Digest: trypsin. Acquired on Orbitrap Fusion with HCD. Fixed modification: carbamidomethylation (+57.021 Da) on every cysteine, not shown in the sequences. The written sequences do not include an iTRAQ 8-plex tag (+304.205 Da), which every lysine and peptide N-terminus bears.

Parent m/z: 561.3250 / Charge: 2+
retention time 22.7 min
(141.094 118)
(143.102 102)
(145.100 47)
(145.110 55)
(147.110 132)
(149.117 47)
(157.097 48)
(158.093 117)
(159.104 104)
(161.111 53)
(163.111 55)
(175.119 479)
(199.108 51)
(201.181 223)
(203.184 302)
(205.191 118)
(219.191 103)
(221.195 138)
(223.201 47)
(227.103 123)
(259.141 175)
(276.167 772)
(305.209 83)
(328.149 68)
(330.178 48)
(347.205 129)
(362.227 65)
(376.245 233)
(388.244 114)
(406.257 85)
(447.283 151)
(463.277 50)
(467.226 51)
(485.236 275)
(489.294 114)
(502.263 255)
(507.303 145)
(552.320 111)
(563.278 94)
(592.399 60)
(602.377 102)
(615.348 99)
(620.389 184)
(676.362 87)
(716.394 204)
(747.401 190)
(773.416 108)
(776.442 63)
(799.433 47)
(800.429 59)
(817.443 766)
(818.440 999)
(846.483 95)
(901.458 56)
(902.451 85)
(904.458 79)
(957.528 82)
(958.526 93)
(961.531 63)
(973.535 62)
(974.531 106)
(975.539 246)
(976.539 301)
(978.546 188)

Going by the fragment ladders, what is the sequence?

The precursor appears at m/z 561.3250 with charge 2+; its neutral mass is 1120.635 Da.

Take water plus a proton (19.018) as the start and read the y series from the C-terminus:
y1 175.119: +156.101 = R
y2 276.167: +101.048 = T
y4 502.263: +226.096 = perhaps E + P (order unknown)
y5 615.348: +113.085 = L/I
y6 716.394: +101.046 = T
What is left from the last y ion to MH+: 405.25 = T with the terminal +304.21

Stepping through the b ions from the N-terminus, beginning from a proton (1.007):
b1 406.257: +405.250 = T with the terminal +304.21
b2 507.303: +101.046 = T
b3 620.389: +113.086 = L/I
b5 846.483: +226.094 = perhaps E + P (order unknown)
Between the last b ion and the whole peptide (MH+ - H2O): 257.15 = perhaps R + T (order unknown)

Putting the steps together: TTL{226.094}TR. This is not a full sequence. I and L are not distinguished.

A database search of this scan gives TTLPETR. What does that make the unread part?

226.094 Da is PE, whose residues add up to 226.095.
Whole peptide: calculated 1120.639 Da, measured 1120.635.

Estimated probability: 95%
Marked peaks: 276.167 (y2), 175.119 (y1), 485.236 (y4-NH3), 502.263 (y4), 716.394 (y6), 620.389 (b3), 259.141 (y2-NH3), 507.303 (b2), 158.093 (y1-NH3), 489.294 (b2-H2O), 552.320 (p-H2O 2+), 602.377 (b3-H2O), 615.348 (y5), 846.483 (b5), 406.257 (b1), 328.149 (internal-PET), 592.399 (a3)